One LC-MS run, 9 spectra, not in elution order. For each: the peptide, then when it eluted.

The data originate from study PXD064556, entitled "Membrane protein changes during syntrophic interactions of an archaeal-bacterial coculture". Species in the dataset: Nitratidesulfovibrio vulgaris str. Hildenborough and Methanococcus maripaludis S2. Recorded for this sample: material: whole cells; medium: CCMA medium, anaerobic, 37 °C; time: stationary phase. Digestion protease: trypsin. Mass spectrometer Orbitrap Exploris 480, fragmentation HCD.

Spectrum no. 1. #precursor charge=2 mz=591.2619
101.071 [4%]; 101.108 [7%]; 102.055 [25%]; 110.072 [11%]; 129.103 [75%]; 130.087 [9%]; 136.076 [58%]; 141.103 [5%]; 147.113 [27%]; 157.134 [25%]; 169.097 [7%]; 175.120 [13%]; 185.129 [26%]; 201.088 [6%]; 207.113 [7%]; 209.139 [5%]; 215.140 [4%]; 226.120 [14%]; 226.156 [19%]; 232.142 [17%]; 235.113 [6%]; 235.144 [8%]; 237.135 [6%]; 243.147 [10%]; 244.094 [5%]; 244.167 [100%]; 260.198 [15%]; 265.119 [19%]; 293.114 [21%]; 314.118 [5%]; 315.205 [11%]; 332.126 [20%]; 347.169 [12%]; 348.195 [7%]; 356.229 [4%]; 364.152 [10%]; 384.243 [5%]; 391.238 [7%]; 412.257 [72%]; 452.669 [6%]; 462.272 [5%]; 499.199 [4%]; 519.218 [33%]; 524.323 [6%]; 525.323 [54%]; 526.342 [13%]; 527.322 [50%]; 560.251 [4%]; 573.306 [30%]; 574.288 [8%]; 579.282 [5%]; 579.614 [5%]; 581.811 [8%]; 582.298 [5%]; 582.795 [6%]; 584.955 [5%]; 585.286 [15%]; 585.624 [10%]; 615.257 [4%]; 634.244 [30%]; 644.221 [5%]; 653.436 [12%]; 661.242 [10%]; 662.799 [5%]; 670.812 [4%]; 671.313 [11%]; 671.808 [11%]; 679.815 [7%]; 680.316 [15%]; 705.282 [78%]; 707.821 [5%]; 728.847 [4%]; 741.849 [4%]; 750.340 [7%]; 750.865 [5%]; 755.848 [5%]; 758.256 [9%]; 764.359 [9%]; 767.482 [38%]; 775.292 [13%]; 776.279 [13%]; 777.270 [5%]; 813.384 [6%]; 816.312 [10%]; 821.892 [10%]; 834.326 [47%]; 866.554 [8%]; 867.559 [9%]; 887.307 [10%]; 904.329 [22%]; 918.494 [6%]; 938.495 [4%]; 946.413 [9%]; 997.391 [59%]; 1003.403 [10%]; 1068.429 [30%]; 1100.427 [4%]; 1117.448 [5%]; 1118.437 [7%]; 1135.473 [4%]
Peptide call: IAYEADGDDGR
Certainty: 99%
Other contenders: none
Peak assignments:
ion	m/z
y1	175.12
y2	232.14
y3	347.17
y5	519.22
y6	634.24
y7	705.28
y8	834.33
y9	997.39
y9^2	499.20
y10	1068.43
b2	185.13
b3	348.20
y8-H2O	816.31
a2	157.13
internal-ADG	244.09
internal-AYE	364.15
imm(E)	102.06
imm(Y)	136.08
Eluted at 12.1 min

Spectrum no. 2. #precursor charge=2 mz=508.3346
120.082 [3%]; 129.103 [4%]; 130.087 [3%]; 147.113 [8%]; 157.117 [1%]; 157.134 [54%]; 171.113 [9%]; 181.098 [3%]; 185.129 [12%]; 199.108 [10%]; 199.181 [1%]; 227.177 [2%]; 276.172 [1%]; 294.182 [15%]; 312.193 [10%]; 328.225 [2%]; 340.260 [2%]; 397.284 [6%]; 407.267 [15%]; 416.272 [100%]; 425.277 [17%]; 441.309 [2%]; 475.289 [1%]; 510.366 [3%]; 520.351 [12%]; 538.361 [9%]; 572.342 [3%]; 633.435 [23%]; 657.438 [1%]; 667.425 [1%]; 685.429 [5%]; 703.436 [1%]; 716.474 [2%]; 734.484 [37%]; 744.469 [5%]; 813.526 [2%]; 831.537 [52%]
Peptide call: AIPTLILFK
Certainty: 99%
Other contenders: none
Peak assignments:
ion	m/z
y1	147.11
y2	294.18
y3	407.27
y4	520.35
y5	633.44
y6	734.48
y7	831.54
y7^2	416.27
b2	185.13
y1-H2O	129.10
y1-NH3	130.09
y2-H2O	276.17
y6-H2O	716.47
y7-H2O	813.53
a2	157.13
internal-PT-CO	171.11
internal-PT-H2O	181.10
internal-PT	199.11
internal-LI-CO	199.18
internal-LI	227.18
internal-IPT	312.19
internal-TLI	328.23
internal-LIL	340.26
internal-IPTL	425.28
internal-TLIL	441.31
internal-PTLIL	538.36
internal-PTLILF	685.43
imm(F)	120.08
Eluted at 39.5 min

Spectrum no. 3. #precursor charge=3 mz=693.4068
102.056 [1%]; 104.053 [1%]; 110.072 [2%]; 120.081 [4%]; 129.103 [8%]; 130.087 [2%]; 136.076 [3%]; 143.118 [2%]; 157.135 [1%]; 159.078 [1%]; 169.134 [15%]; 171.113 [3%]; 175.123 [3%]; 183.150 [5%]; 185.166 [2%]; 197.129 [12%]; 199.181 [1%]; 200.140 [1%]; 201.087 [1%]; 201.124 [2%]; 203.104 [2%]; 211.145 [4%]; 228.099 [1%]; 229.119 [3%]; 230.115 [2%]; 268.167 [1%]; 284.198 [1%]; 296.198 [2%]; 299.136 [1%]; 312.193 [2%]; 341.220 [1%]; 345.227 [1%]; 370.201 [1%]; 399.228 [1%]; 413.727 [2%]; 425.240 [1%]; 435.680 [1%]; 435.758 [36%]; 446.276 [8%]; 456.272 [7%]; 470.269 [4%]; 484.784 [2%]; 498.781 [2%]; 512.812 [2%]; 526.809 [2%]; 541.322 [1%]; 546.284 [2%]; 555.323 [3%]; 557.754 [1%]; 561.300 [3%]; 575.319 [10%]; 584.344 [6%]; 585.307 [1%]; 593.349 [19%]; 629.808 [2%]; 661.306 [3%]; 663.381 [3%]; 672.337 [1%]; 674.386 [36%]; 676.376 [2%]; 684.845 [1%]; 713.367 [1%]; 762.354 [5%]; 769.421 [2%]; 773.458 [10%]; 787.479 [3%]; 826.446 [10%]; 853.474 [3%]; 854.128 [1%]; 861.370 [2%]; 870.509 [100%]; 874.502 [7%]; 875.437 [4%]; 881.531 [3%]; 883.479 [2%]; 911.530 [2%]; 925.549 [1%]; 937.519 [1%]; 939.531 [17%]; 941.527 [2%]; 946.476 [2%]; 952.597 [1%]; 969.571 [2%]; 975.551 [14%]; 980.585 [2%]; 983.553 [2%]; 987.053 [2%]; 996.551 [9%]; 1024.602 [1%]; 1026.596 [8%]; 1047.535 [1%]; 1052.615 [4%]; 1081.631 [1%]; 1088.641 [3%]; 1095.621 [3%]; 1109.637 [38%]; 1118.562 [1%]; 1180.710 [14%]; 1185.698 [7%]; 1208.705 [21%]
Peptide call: IDAERLAGLLGVPVVETVAR
Certainty: 99%
Other contenders: none
Peak assignments:
ion	m/z
y3	345.23
y4	446.28
y5	575.32
y6	674.39
y7	773.46
y8	870.51
y8^2	435.76
y9	969.57
y10	1026.60
y18^2	925.55
b2	229.12
b5	585.31
b7	769.42
b8	826.45
b8^2	413.73
b9	939.53
b9^2	470.27
b10	1052.62
b10^2	526.81
b11	1109.64
b11^2	555.32
b12	1208.71
y8-NH3	853.47
a2	201.12
a9	911.53
a12	1180.71
internal-GL-CO	143.12
internal-VP-CO	169.13
internal-GL	171.11
internal-VP	197.13
internal-AE	201.09
internal-GLL	284.20
internal-VPV	296.20
internal-GLLG	341.22
internal-PVVE	425.24
imm(E)	102.06
Probably mixed in: TTPLTSILDGITR (2+, m/z 694.40): b2 203.10, y5 561.30, y8 874.50, y9 975.55, y10 1088.64, y11 1185.70
Eluted at 42.7 min

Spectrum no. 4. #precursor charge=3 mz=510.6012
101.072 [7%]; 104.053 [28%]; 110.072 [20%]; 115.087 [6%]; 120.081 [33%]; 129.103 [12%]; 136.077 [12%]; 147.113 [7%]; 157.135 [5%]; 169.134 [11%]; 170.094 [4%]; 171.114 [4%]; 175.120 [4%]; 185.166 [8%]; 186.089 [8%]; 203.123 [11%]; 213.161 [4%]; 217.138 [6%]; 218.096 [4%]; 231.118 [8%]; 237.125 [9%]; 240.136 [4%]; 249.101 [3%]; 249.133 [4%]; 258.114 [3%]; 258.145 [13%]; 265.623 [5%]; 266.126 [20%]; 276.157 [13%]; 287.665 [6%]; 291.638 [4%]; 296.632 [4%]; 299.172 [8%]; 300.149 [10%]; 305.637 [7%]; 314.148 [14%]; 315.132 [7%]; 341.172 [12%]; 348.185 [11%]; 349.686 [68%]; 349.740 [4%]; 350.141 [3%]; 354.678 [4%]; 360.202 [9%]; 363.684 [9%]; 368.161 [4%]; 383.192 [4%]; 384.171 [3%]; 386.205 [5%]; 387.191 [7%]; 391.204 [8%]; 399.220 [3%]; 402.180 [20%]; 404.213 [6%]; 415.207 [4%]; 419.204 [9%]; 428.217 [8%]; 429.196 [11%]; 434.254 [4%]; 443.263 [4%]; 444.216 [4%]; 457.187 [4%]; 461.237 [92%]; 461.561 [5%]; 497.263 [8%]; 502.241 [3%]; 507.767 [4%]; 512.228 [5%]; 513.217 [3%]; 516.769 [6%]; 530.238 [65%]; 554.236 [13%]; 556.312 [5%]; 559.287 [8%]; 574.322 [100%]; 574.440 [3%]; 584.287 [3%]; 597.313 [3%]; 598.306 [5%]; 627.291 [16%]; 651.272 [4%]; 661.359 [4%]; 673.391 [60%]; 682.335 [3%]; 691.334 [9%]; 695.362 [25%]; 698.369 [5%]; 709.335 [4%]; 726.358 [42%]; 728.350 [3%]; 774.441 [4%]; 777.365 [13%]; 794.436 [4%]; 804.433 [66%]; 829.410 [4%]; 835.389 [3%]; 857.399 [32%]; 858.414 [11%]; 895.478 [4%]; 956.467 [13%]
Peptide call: TYHQPVMVIGQEK
Certainty: 99%
Other contenders: none
Peak assignments:
ion	m/z
y1	147.11
y2	276.16
y3	404.21
y4	461.24
y5	574.32
y5^2	287.67
y6	673.39
y7	804.43
b3	402.18
b4	530.24
b4^2	265.62
b5	627.29
b5^2	314.15
b6	726.36
b6^2	363.68
b7	857.40
b8	956.47
y1-H2O	129.10
y2-H2O	258.15
y3-H2O	386.21
y3-NH3	387.19
y4-NH3	444.22
y5-H2O	556.31
b3-H2O	384.17
b4-H2O	512.23
b4-NH3	513.22
b5-NH3^2	305.64
b6-NH3	709.34
b6-H2O^2	354.68
a2	237.13
a4	502.24
a6	698.37
a7	829.41
internal-IG	171.11
internal-VI-CO	185.17
internal-GQ	186.09
internal-VM-CO	203.12
internal-VI	213.16
internal-VM	231.12
internal-HQ	266.13
internal-IGQ	299.17
internal-GQE	315.13
internal-IGQE	428.22
imm(Q)	101.07
imm(M)	104.05
imm(H)	110.07
imm(Y)	136.08
Eluted at 18.2 min

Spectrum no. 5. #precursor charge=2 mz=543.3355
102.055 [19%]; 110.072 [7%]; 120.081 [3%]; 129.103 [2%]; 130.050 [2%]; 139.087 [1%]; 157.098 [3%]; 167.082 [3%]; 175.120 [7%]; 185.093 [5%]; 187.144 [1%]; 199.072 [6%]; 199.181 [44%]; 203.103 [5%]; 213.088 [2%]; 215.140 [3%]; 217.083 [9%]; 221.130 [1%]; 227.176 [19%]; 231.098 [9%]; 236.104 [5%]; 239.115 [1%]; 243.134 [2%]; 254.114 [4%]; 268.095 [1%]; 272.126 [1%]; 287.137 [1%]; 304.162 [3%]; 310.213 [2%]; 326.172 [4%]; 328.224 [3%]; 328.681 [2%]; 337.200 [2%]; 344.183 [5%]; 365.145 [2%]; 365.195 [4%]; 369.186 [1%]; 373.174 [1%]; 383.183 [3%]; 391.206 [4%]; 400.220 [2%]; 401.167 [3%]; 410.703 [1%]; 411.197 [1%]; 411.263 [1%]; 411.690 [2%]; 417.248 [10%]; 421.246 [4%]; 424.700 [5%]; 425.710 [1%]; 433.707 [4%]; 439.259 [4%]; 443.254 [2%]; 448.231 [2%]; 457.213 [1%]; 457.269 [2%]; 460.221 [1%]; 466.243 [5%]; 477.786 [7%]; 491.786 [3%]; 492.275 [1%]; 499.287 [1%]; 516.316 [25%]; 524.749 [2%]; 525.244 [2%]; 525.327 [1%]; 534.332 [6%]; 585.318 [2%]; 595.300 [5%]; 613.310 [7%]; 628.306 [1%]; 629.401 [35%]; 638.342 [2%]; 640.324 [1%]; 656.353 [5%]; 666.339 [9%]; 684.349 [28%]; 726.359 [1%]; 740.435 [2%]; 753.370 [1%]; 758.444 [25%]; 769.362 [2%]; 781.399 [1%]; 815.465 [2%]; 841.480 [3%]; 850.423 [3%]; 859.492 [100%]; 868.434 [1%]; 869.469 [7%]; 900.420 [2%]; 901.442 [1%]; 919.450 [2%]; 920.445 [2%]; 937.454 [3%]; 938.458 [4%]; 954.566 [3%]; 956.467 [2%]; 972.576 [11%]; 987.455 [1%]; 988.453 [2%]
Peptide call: LLTEIVLER
Certainty: 99%
Other contenders: none
Peak assignments:
ion	m/z
y1	175.12
y2	304.16
y3	417.25
y4	516.32
y5	629.40
y6	758.44
y7	859.49
y8	972.58
b2	227.18
b3	328.22
b4	457.27
y2-NH3	287.14
y3-NH3	400.22
y4-NH3	499.29
y6-H2O	740.44
y7-H2O	841.48
y7-H2O^2	421.25
y8-H2O	954.57
y8-H2O^2	477.79
b3-H2O	310.21
b4-H2O	439.26
a2	199.18
prec-H2O^2	534.33
internal-LT-CO	187.14
internal-TE-CO	203.10
internal-TE-H2O	213.09
internal-LT	215.14
internal-TE	231.10
internal-EI	243.13
internal-LTE-H2O	326.17
internal-LTE	344.18
internal-TEIV	443.25
imm(E)	102.06
Eluted at 30.8 min

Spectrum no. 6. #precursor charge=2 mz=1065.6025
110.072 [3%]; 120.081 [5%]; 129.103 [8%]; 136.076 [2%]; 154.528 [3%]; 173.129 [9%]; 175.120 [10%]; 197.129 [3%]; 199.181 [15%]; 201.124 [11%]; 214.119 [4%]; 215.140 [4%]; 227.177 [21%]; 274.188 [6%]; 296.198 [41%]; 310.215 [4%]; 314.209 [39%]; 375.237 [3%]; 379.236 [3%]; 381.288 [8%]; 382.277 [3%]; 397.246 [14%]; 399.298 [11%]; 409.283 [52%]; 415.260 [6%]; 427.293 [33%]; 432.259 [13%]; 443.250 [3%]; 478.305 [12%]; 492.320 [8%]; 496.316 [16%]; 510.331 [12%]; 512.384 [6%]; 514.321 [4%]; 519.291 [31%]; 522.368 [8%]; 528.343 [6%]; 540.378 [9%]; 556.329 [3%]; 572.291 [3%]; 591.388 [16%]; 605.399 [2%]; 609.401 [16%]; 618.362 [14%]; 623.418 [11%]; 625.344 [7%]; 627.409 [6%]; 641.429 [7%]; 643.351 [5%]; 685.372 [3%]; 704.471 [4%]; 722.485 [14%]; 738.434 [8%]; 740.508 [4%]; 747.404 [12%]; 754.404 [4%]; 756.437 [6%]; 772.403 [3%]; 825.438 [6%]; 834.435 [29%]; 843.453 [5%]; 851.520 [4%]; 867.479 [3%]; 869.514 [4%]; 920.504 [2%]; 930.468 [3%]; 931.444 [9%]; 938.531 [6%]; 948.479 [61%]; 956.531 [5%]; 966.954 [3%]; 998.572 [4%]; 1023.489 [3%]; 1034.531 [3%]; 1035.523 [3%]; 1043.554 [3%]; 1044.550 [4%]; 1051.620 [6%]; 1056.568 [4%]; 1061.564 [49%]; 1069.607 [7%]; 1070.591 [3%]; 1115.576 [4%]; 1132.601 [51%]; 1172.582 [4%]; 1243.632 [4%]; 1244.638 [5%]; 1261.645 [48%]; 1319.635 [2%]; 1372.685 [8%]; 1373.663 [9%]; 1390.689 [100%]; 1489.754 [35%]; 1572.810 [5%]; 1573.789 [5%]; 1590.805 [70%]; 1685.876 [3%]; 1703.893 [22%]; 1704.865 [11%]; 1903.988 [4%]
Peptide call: LISIITVEEALNSEVSGTVR
Certainty: 90%
Other contenders: none
Peak assignments:
ion	m/z
y1	175.12
y2	274.19
y3	375.24
y4	432.26
y5	519.29
y6	618.36
y7	747.40
y8	834.44
y9	948.48
y10	1061.56
y11	1132.60
y12	1261.65
y13	1390.69
y14	1489.75
y15	1590.81
y16	1703.89
b2	227.18
b3	314.21
b4	427.29
b5	540.38
b6	641.43
y9-H2O	930.47
y9-NH3	931.44
y10-H2O	1043.55
y11-NH3	1115.58
y12-H2O	1243.63
y13-H2O	1372.69
y13-NH3	1373.66
y15-NH3	1573.79
y16-H2O	1685.88
b3-H2O	296.20
b4-H2O	409.28
b5-H2O	522.37
b6-H2O	623.42
b7-H2O	722.49
a2	199.18
a4	399.30
a5	512.38
internal-IS-CO	173.13
internal-IT-H2O	197.13
internal-IS	201.12
internal-IT	215.14
internal-SIIT	415.26
internal-ITVE	443.25
y12-H2O isotope	1244.64
Eluted at 52.3 min

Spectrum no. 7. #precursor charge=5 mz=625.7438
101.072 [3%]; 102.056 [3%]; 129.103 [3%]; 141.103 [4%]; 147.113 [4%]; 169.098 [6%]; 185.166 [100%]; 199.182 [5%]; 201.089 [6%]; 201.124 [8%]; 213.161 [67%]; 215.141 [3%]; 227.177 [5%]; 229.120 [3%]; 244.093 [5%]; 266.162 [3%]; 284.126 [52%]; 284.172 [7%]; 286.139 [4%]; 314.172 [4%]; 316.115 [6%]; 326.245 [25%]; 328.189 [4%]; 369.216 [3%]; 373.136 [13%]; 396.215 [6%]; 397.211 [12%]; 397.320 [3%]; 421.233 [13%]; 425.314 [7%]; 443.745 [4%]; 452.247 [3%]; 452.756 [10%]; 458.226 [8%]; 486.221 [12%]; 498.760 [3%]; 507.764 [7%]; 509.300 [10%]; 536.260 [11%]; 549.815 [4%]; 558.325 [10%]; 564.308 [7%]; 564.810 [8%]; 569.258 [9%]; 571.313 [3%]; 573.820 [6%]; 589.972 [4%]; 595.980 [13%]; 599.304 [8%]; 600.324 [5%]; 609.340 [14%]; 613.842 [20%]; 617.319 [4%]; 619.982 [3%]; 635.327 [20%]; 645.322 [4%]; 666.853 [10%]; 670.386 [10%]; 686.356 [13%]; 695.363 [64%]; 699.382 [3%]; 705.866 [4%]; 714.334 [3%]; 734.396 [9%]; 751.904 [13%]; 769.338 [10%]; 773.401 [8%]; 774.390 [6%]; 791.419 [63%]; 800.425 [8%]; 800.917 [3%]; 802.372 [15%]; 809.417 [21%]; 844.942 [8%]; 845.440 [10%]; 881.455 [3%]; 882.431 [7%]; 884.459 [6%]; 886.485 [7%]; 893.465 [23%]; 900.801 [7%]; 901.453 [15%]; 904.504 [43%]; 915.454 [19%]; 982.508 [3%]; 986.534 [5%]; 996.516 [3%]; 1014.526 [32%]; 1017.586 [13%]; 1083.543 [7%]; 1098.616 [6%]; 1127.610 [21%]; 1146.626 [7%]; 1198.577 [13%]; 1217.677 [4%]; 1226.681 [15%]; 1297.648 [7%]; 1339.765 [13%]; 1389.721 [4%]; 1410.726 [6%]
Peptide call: VILVDTTERAQLPADLGDAEILGVVDHHK
Certainty: 99%
Other contenders: none
Peak assignments:
ion	m/z
y1	147.11
y2	284.17
y3	421.23
y4	536.26
y5	635.33
y6	734.40
y7	791.42
y7^2	396.22
y8	904.50
y8^2	452.76
y9	1017.59
y9^2	509.30
y10	1146.63
y10^2	573.82
y11	1217.68
y11^2	609.34
y12^2	666.85
y13	1389.72
y13^2	695.36
y14^2	751.90
y15^2	809.42
y16^2	844.94
y17^2	893.47
y17^3	595.98
y21^2	1127.61
y25^3	900.80
b2	213.16
b3	326.25
b4	425.31
b10	1098.62
b10^2	549.82
b11	1226.68
b11^2	613.84
b12	1339.77
b12^2	670.39
y1-H2O	129.10
y2-H2O	266.16
y5-H2O	617.32
y7-H2O	773.40
y7-NH3	774.39
y8-H2O	886.49
y8-H2O^2	443.75
y10-H2O^2	564.81
y13-H2O^2	686.36
y17-H2O^2	884.46
a2	185.17
a4	397.32
internal-PA-CO	141.10
internal-PA	169.10
internal-IL-CO	199.18
internal-AE	201.09
internal-DL-CO	201.12
internal-IL	227.18
internal-DL	229.12
internal-GDA	244.09
internal-PAD	284.13
internal-DLG	286.14
internal-AEI	314.17
internal-DAE	316.12
internal-LVD	328.19
internal-GDAE	373.14
internal-LPAD	397.21
internal-PADLGD	569.26
imm(Q)	101.07
imm(E)	102.06
y16^2 isotope	845.44
Eluted at 34.9 min

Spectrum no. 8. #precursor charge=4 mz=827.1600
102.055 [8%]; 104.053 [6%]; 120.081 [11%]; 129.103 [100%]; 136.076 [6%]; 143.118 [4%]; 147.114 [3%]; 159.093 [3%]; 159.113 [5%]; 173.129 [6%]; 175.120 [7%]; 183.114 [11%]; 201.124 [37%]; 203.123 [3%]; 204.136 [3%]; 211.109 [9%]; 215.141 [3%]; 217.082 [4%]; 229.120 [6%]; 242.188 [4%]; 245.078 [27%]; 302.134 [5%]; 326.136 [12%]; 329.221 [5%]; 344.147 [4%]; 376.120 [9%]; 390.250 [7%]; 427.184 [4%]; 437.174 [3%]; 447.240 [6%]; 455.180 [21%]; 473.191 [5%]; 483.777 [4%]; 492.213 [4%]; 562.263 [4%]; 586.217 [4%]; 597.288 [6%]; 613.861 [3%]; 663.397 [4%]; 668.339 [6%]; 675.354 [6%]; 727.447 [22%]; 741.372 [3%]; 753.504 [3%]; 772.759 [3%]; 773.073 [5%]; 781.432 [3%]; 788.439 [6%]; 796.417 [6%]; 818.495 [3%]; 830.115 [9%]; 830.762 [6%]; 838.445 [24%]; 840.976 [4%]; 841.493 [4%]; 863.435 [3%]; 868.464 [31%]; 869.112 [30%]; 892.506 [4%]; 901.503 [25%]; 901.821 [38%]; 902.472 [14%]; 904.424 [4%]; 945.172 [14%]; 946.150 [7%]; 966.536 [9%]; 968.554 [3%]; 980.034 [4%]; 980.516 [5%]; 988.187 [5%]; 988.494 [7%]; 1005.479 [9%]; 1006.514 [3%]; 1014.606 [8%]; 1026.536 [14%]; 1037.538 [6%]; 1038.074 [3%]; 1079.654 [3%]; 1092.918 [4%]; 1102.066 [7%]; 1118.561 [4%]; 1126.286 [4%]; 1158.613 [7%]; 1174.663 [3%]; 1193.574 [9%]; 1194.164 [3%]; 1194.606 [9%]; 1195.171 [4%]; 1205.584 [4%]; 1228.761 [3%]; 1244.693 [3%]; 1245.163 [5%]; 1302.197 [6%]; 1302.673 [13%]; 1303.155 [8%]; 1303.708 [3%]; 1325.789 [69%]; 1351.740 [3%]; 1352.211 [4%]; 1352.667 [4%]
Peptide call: EVDEMVDTALEDYDRQVAFLKGIYDSKR
Certainty: 99%
Other contenders: none
Peak assignments:
ion	m/z
y1	175.12
y3	390.25
y5	668.34
y6	781.43
y7	838.45
y8	966.54
y8^2	483.78
y10^2	613.86
y14^2	840.98
y16^2	980.03
y17^2	1037.54
y18^2	1102.07
y19^2	1158.61
y20^3	796.42
y21^3	830.12
y25^4	741.37
b2	229.12
b3	344.15
b4	473.19
b2-H2O	211.11
b3-H2O	326.14
b4-H2O	455.18
b5-H2O	586.22
a1	102.06
a2	201.12
internal-DEM	376.12
imm(M)	104.05
imm(F)	120.08
imm(Y)	136.08
Probably mixed in: SLKPTLLLILDGWGK (2+, m/z 827.51): y1 147.11, y2 204.14, b3 329.22, y4 447.24, y5 562.26, y6 675.35, y7 788.44, y9 1014.61, y12 1325.79
Eluted at 46.2 min

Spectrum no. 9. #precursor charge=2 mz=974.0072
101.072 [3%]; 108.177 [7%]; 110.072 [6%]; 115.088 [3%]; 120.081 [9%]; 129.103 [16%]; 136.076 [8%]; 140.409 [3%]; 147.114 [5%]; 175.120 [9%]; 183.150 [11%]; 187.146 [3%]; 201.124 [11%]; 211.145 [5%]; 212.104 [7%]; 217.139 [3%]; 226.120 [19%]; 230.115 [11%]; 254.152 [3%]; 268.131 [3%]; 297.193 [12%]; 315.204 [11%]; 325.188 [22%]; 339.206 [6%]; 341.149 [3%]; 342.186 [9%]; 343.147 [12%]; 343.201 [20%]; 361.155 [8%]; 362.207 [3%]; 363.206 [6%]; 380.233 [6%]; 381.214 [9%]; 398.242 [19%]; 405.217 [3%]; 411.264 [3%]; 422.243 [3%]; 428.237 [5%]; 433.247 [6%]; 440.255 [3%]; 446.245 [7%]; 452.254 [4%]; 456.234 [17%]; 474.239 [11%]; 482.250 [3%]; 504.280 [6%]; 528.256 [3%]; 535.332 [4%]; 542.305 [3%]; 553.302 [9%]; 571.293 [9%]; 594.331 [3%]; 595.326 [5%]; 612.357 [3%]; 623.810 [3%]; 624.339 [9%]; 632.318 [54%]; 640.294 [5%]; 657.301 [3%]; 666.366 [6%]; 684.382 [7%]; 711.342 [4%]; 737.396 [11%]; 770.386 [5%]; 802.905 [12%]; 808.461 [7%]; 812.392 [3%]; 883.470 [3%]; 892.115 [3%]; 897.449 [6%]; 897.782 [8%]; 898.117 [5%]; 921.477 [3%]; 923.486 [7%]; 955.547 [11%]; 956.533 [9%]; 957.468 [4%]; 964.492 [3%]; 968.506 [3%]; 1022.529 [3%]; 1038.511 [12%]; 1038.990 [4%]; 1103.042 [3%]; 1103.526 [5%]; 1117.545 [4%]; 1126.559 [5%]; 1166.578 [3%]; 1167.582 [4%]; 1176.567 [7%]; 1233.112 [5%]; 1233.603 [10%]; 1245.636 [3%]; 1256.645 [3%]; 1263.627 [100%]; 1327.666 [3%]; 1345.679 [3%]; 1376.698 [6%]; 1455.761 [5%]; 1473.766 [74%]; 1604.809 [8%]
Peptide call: AGTIMPIPQDDALATYAAK
Certainty: 98%
Other contenders: none
Peak assignments:
ion	m/z
y1	147.11
y4	452.25
y5	553.30
y6	624.34
y8	808.46
y9	923.49
y10	1038.51
y11	1166.58
y12	1263.63
y12^2	632.32
y13	1376.70
y14	1473.77
y14^2	737.40
y15	1604.81
y15^2	802.91
b3	230.12
b4	343.20
b5	474.24
b6	571.29
b7	684.38
y1-H2O	129.10
y2-NH3	201.12
y12-NH3^2	623.81
y14-H2O	1455.76
b3-H2O	212.10
b4-H2O	325.19
b5-H2O	456.23
b7-H2O	666.37
a2	101.07
a4	315.20
a5	446.25
internal-PI-CO	183.15
internal-PI	211.15
internal-PQ	226.12
internal-IPQ	339.21
internal-PQD	341.15
internal-IMP	342.19
internal-PQDDAL	640.29
imm(Y)	136.08
y11 isotope	1167.58
Probably mixed in: DIPQLFESQEYINSKNEIIETHDR (3+, m/z 973.49): y1 175.12, y4 528.26, y5 657.30, y6 770.39, y7 883.47, y9 1126.56
Eluted at 32.8 min